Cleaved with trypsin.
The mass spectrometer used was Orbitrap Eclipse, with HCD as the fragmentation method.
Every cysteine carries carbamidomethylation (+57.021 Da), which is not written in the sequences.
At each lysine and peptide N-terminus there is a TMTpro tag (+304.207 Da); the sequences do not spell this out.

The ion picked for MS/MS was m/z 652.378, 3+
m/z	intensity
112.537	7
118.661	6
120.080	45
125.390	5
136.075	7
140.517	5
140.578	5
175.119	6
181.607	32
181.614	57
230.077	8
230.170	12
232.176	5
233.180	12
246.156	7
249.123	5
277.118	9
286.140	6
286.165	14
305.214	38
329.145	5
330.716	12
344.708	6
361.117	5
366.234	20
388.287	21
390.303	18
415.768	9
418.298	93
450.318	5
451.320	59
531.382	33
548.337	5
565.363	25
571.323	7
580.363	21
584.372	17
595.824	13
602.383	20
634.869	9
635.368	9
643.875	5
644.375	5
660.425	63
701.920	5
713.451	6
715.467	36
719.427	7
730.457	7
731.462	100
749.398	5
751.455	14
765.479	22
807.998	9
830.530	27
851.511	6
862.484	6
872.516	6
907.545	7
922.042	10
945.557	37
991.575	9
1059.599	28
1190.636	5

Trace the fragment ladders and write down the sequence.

A neutral mass of 1954.112 Da follows from the precursor at m/z 652.378 with charge 3+.

With water plus a proton (19.018) as the starting point, the y ladder from the C-terminus reads:
y1 451.320: +432.302 = K(+304.21)
y2 565.363: +114.043 = N
y4 765.479: +200.116 = possibly L/I + S, or T + V (order not shown)
From the last y ion to the intact peptide (MH+): 1189.64 = a gap of unknown composition

b ladder, starting at 1.007 for a proton, read from the N-terminus:
b1 418.298: +417.291 = L/I with the terminal +304.21
b2 531.382: +113.084 = L/I
b3 660.425: +129.043 = E
b4 731.462: +71.037 = A
b5 830.530: +99.068 = V
b6 945.557: +115.027 = D
b7 1059.599: +114.042 = N
b8 1190.636: +131.037 = M

Result: LLEAVDNM[200.116 Da]NK, incomplete where a mass is shown. Any L could be I.

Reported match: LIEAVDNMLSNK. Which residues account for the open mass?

LS weighs 200.116, for the gap of 200.116.
Its calculated mass is 1954.105 Da, and the precursor gives 1954.112.

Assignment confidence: confident
Fragment assignments:
mz,ion
230.077,internal-DN
286.140,internal-AVD
305.214,intact tag
329.145,internal-VDN
361.117,internal-DNM
390.303,a1
418.298,b1
451.320,y1
531.382,b2
548.337,y2-NH3
565.363,y2
635.368,y3-NH3
660.425,b3
713.451,b4-H2O
731.462,b4
765.479,y4
830.530,b5
945.557,b6
1059.599,b7
1190.636,b8